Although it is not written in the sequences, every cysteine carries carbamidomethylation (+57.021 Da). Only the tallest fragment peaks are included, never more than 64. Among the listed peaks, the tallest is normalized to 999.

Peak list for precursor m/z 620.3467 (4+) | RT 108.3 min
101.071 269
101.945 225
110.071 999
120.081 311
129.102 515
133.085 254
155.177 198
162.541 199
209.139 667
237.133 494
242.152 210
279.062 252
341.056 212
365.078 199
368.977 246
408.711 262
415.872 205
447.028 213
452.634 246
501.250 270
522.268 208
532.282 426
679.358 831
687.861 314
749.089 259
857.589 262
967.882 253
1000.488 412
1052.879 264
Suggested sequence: HVLDTLIQLAKVFPSHFTQQR (90%)
Molecular formula: C114H180N32O30; Precursor mass error: +1.4 ppm; Backbone bonds with an ion: 6 of 20; From protein: E3 ubiquitin-protein ligase HUWE1 (HUWE1, Q7Z6Z7); Measured neutral mass: 2477.358 Da
Peak annotations: imm(H) (110.071), y5 (679.358), a2 (209.139), b2 (237.133), y4 (532.282), y8 (1000.488), y11^2 (687.861), imm(F) (120.081), imm(Q) (101.071), y6^2 (408.711)

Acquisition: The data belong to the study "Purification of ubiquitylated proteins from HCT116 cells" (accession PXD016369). The sample analysed here came from Homo sapiens. Sample details: strain: HCT116; material: cells; health: colon carcinoma; treatment: untreated; dose: 0 M; time: 0 min; extract: di-Gly peptide enrichment of TUBE-captured ubiquitylated proteins. Protein digestion was performed with trypsin. Source instrument: Q Exactive.